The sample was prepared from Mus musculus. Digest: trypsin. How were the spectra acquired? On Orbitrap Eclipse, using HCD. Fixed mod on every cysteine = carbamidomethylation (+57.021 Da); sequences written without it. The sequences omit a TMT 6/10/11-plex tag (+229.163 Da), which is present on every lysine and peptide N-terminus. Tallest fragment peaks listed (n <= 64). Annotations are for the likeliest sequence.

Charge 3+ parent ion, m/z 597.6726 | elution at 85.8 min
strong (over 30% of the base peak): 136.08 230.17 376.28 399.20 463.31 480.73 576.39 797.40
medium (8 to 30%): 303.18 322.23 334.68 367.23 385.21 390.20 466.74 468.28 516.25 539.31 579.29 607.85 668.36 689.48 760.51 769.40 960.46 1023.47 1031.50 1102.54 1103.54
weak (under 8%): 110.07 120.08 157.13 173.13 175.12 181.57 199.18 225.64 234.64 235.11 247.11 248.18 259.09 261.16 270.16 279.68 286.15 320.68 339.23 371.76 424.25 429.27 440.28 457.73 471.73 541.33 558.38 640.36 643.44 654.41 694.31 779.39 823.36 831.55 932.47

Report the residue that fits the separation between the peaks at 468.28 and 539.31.
The step is 71.03; alanine (A) has residue mass 71.04 and matches it.

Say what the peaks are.
y1 = 376.28, y2 = 463.31, y3 = 576.39, y4 = 689.48, y5 = 760.51, y6 = 831.55, b1 = 367.23, b2 = 468.28, b2++ = 234.64, b3 = 539.31, b3++ = 270.16, b4 = 668.36, b4++ = 334.68, b5 = 797.40, b5++ = 399.20, b6 = 960.46, b6++ = 480.73, b7 = 1031.50, b7++ = 516.25, b8 = 1102.54, y3-H2O = 558.38, b2-H2O++ = 225.64, b3-H2O++ = 261.16, b5-H2O = 779.39, b5-H2O++ = 390.20, b6-H2O++ = 471.73, a1 = 339.23, a2 = 440.28, a4 = 640.36, a5 = 769.40, a6 = 932.47, internal YA = 235.11, internal EE = 259.09, immonium H = 110.07, immonium Y = 136.08, intact tag = 230.17, b8 13C = 1103.54

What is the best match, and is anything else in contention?
HTAEEYAALLSK
Match probability: 0.99
Apparently also in the isolation window: RATIVSLEDFEQR [z=3] - y1 = 175.12, y2 = 303.18, y4 = 579.29, y5 = 694.31, y6 = 823.36, y8 = 1023.47